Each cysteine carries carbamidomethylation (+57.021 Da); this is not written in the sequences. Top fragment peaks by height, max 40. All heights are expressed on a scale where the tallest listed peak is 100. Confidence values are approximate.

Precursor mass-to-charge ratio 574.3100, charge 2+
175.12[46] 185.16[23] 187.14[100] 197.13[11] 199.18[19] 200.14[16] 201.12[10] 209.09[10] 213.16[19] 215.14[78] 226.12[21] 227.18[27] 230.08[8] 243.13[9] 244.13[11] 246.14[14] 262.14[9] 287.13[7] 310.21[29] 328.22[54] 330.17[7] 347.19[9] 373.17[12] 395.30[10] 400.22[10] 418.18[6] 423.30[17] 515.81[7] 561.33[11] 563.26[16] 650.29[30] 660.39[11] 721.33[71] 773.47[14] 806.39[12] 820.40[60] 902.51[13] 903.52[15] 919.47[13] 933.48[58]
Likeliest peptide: TIIVASGAMER
Probability: 99%
Calculated monoisotopic mass: 1146.6067 Da | Error: -1.1 ppm | Share of listed intensity explained: 70% | Bond coverage: 6 of 10 | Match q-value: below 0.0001
Fragment matches: 175.12 = y1; 563.26 = y5; 650.29 = y6; 721.33 = y7; 820.40 = y8; 933.48 = y9; 215.14 = b2; 328.22 = b3; 287.13 = y2-NH3; 197.13 = b2-H2O; 310.21 = b3-H2O; 187.14 = a2; 185.16 = int. IV-CO; 199.18 = int. II-CO; 213.16 = int. IV; 227.18 = int. II
Looks chimeric with: DKELVSLVDK, 2+, precursor 573.32. Ions: 244.13 = b2; 262.14 = y2; 373.17 = b3; 561.33 = y5; 660.39 = y6; 773.47 = y7

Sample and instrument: Derived from Aquifex aeolicus. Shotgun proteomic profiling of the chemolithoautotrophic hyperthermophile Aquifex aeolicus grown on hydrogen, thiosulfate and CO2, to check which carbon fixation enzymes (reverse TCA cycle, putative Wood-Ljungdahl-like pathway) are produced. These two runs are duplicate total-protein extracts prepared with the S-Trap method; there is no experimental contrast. Sample details: strain: VF5; material: cells; medium: SME mineral medium with thiosulfate under H2/CO2; time: late exponential phase; extract: total protein extract (5% SDS), S-Trap digestion. For digestion, trypsin was used. The measurements used Q Exactive as the mass spectrometer and HCD for fragmentation.